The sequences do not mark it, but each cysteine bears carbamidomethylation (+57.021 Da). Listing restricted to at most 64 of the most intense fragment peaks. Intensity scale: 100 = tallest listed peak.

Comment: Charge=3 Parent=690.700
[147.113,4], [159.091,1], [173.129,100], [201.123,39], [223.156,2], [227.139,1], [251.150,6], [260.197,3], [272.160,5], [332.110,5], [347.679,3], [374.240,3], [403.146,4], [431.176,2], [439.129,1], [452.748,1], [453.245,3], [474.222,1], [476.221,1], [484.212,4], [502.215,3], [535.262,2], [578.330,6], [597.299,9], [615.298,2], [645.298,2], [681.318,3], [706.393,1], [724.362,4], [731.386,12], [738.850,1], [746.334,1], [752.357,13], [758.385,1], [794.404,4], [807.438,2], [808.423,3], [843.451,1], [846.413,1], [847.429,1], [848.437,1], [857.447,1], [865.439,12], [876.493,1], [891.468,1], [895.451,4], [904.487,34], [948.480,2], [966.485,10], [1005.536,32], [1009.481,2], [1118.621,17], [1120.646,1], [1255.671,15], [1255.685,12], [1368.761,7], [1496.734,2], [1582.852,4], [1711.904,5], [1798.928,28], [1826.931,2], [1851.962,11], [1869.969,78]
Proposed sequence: SLASEDVLHITPTQGFNIK, 0.99
Mods: none | Chemical formula: C92H148N24O30 | Explained intensity: 76% | Species: Nematostella vectensis | Residues whose order the peaks leave open: S1-L2, D6-V7, G15-F16
Assignments:
m/z 147.113: y1
m/z 260.197: y2
m/z 374.240: y3
m/z 578.330: y5
m/z 706.393: y6
m/z 807.438: y7
m/z 904.487: y8
m/z 452.748: y8 2+
m/z 1005.536: y9
m/z 1118.621: y10
m/z 1255.685: y11
m/z 1368.761: y12
m/z 1582.852: y14
m/z 1711.904: y15
m/z 1798.928: y16
m/z 1869.969: y17
m/z 201.123: b2
m/z 272.160: b3
m/z 1851.962: y17-H2O
m/z 173.129: a2
m/z 223.156: int. LH-CO
m/z 251.150: int. LH
m/z 332.110: int. SED
m/z 403.146: int. ASED
m/z 431.176: int. SEDV
m/z 645.298: int. PTQGFN

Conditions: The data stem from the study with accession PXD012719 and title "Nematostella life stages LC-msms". The biological source of the sample is Nematostella vectensis. Proteins were subjected to digestion with trypsin. The instrument used was Q Exactive. The peak lists were processed by MaxQuant, which moves fragments of known charge to their 1+ m/z.